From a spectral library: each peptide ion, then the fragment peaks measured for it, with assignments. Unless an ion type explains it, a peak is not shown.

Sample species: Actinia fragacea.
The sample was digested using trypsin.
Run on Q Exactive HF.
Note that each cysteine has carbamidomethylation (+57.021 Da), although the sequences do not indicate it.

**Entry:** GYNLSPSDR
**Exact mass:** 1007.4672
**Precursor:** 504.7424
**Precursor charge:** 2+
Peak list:
	136.075 59% <immonium Y>
	175.118 71% <y1>
	193.096 77% <a2>
	221.091 29% <b2>
	290.144 11% <y2>
	307.142 30% <a3>
	335.133 29% <b3>
	457.202 11% <y4-NH3>
	474.228 71% <y4>
	561.259 100% <y5>
	674.343 35% <y6>
	771.358 11% <y7-NH3>
	788.386 42% <y7>
Conf.: 0.99

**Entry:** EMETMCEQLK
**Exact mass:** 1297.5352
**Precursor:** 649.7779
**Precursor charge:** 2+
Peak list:
	101.071 13% <immonium Q>
	102.055 55% <a1>
	104.053 18% <immonium M>
	129.102 52% <y1-H2O>
	130.086 23% <y1-NH3>
	133.042 23% <immonium C(cam)>
	147.112 59% <y1>
	233.095 81% <a2>
	243.079 31% <b2-H2O>
	260.196 17% <y2>
	261.089 28% <b2>
	372.121 13% <b3-H2O>
	388.253 13% <y3>
	418.137 26% <int. CEQ>
	473.168 26% <b4-H2O>
	517.296 26% <y4>
	677.325 100% <y5>
	808.364 54% <y6>
	909.412 74% <y7>
	1020.445 16% <y8-H2O>
	1038.453 45% <y8>
Conf.: 0.99

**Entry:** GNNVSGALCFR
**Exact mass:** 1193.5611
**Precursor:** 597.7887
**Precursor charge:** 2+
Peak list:
	120.081 20% <immonium F>
	133.043 7% <immonium C(cam)>
	169.096 4% <int. VS-H2O>
	172.071 21% <b2>
	175.118 12% <y1>
	186.123 16% <int. NV-CO>
	187.107 5% <int. VS>
	214.118 4% <int. NV>
	242.149 5% <int. GAL>
	258.119 6% <a3>
	269.087 10% <b3-NH3>
	286.113 25% <b3>
	482.218 6% <y3>
	595.298 9% <y4>
	666.337 5% <y5>
	723.356 30% <y6>
	810.389 100% <y7>
	909.456 13% <y8>
	1023.492 4% <y9>
Conf.: 0.99

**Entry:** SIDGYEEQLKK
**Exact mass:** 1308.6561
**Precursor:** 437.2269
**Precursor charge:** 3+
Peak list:
	101.071 3% <immonium Q>
	102.055 4% <immonium E>
	129.102 22% <y1-H2O>
	130.086 8% <y1-NH3>
	136.075 66% <immonium Y>
	145.060 4% <int. DG-CO>
	147.112 15% <y1>
	173.055 3% <int. DG>
	173.128 100% <a2>
	193.096 9% <int. GY-CO>
	201.122 13% <b2>
	221.091 3% <int. GY>
	242.185 4% <int. LK>
	258.107 2% <int. EQ>
	265.118 3% <int. YE-CO>
	275.207 8% <y2>
	293.112 3% <int. YE>
	336.117 4% <int. DGY>
	369.139 6% <int. EEQ-H2O>
	378.715 2% <y6-H2O²⁺>
	387.149 3% <int. EEQ>
	388.290 4% <y3>
	469.250 5% <y7²⁺>
	497.762 8% <y8²⁺>
	499.321 2% <y4-NH3>
	516.348 3% <y4>
	546.270 2% <y9-H2O²⁺>
	555.275 10% <y9²⁺>
	627.378 3% <y5-H2O>
	645.389 10% <y5>
	756.422 5% <y6-H2O>
	774.431 20% <y6>
	937.494 3% <y7>
Conf.: 0.99

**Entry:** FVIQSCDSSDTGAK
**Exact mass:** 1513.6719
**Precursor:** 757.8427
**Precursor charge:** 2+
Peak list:
	101.071 8% <immonium Q>
	120.081 35% <immonium F>
	129.102 6% <y1-H2O>
	147.112 11% <y1>
	219.148 89% <a2>
	242.149 25% <int. IQ>
	247.143 96% <b2>
	258.144 14% <y3-NH3>
	275.170 8% <y3>
	376.218 31% <y4>
	569.222 12% <y11-H2O²⁺>
	578.274 13% <y6>
	665.306 24% <y7>
	780.330 14% <y8>
	940.364 27% <y9>
	1027.394 100% <y10>
	1137.443 9% <y11-H2O>
	1138.431 44% <y11-NH3>
	1155.451 25% <y11>
	1268.536 26% <y12>
Conf.: 0.99